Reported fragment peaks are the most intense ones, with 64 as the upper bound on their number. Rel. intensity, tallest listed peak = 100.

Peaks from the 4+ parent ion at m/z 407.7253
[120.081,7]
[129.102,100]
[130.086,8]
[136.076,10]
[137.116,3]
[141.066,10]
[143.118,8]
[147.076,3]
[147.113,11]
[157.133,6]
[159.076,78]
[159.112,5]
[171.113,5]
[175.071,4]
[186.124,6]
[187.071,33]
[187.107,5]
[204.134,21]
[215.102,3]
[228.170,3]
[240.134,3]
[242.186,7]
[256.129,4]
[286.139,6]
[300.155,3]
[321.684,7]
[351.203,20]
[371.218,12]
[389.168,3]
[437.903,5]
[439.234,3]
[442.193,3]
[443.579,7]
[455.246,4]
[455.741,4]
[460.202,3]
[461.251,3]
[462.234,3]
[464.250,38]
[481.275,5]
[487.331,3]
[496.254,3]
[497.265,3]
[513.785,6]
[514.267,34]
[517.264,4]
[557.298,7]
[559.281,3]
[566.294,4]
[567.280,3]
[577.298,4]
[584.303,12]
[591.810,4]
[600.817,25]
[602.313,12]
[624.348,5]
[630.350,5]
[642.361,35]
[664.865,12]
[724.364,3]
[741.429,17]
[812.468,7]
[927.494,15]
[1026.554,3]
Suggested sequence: DALKSSVDAVKYFGK (0.99)
Molecular formula: C74H118N18O23
Mass error: +6.4 ppm
Protein match: Collagen alpha-1(VI) chain (COL6A1, P12109)
Species: Homo sapiens
Precursor neutral mass: 1626.872 Da
Residues the ladder does not order: D1-A2
Peak assignments: {"120.08": "imm(F)", "129.10": "y1-H2O", "130.09": "y1-NH3", "136.08": "imm(Y)", "143.12": "int AV-CO", "147.08": "int SS-CO", "147.11": "y1", "159.08": "a2", "171.11": "int AV", "175.07": "int SS", "186.12": "y2-H2O", "187.07": "b2", "187.11": "y2-NH3", "204.13": "y2", "215.10": "int VD", "228.17": "int VK", "242.19": "int LK", "286.14": "int VDA", "300.16": "b3", "321.68": "y5^2", "351.20": "y3", "371.22": "y6^2", "389.17": "int SSVD", "439.23": "int KYF", "443.58": "y12^3", "455.25": "y8-H2O^2", "455.74": "y8-NH3^2", "464.25": "y8^2", "481.28": "y13^3", "496.25": "y4-H2O", "513.79": "y9^2", "514.27": "y4", "557.30": "y10^2", "584.30": "b6-H2O", "591.81": "y11-H2O^2", "600.82": "y11^2", "602.31": "b6", "642.36": "y5", "664.87": "y12^2", "741.43": "y6", "812.47": "y7", "927.49": "y8", "1026.55": "y9"}

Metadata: Sample: Homo sapiens. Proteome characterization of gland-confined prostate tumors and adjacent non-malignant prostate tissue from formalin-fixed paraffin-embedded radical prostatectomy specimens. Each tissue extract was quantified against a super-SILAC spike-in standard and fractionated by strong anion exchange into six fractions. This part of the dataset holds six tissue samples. Experimental condition: material: FFPE prostate tissue; extract: whole cell protein extract; method: super-SILAC spike-in, SAX fractionation, Q Exactive. The digestion used trypsin. Fragmented by HCD.